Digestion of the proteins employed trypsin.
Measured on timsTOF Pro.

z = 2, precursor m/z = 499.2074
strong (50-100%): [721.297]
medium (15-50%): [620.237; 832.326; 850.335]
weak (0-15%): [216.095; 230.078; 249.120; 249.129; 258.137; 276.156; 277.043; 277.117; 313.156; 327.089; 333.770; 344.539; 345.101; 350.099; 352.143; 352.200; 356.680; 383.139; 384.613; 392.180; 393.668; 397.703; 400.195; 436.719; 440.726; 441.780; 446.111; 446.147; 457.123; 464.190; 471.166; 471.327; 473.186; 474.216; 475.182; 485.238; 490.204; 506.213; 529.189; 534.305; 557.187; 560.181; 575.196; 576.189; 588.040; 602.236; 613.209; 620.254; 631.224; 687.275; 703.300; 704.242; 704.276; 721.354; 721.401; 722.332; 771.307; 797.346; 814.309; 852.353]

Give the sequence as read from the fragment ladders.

The precursor's neutral mass is 996.400 Da, given m/z 499.2074 and charge 2+.

y series, C-terminal residue first, counted from water plus a proton (19.018):
y2 276.156: +257.138 = a gap, perhaps E + K, or R + T
y4 506.213: +230.057 = tentatively D + D
y5 620.254: +114.041 = N
y6 721.297: +101.043 = T
y7 850.335: +129.038 = E
Going from the last y ion to the whole peptide (MH+): 147.07 = F

So far the sequence reads FETN[gap 230.057][gap 257.138], with masses in place of the unread parts.

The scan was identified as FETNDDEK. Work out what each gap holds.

- DD: calculated 230.054, observed 230.057
- EK: calculated 257.138, observed 257.138
Whole peptide: calculated 996.404 Da, measured 996.400.

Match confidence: 99%
Peaks accounted for: 230.08: internal ND, 249.12: a2, 276.16: y2, 277.12: b2, 352.14: y6-18^2, 475.18: b4-17, 490.20: precursor-18^2, 506.21: y4, 602.24: y5-18, 620.25: y5, 703.30: y6-18, 704.24: b6-18, 704.28: y6-17, 721.30: y6, 832.33: y7-18, 850.34: y7